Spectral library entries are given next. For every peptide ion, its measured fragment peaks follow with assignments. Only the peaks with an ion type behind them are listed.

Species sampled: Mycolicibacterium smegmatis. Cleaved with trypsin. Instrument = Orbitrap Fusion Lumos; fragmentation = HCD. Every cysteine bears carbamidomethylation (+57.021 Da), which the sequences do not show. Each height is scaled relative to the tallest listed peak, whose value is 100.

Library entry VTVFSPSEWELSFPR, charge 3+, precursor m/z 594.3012
159.091 : 70 = imm. W
173.127 : 15 = a2
201.123 : 20 = b2
255.145 : 16 = y2-NH3
272.171 : 34 = y2
282.180 : 23 = b3-H2O
314.134 : 10 = int. PSE
419.239 : 37 = y3
459.230 : 9 = y7-NH3++
506.271 : 100 = y4
619.354 : 88 = y5
624.305 : 13 = y10++
730.387 : 12 = y6-H2O
748.396 : 51 = y6
934.473 : 25 = y7
Reliability: confident, 99%

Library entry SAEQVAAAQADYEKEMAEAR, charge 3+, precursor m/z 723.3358
159.075 : 13 = b2
175.118 : 4 = y1
200.102 : 6 = int. AQ
240.096 : 17 = int. EQ-H2O
246.155 : 16 = y2
258.107 : 15 = int. EQ
288.118 : 12 = b3
329.143 : 4 = int. AEQ
375.196 : 3 = y3
416.175 : 12 = b4
446.234 : 6 = y4
487.249 : 4 = a5
498.215 : 4 = b5-NH3
515.243 : 7 = b5
577.273 : 9 = y5
656.792 : 12 = y11++
706.316 : 11 = y6
720.822 : 12 = y12++
756.340 : 35 = y13++
791.858 : 52 = y14++
827.376 : 100 = y15++
876.910 : 38 = y16++
932.427 : 11 = y17-NH3++
963.450 : 8 = y8
1005.461 : 9 = y18++
1126.512 : 12 = y9
1241.537 : 16 = y10
1312.573 : 18 = y11
1440.634 : 5 = y12
Reliability: confident, 99%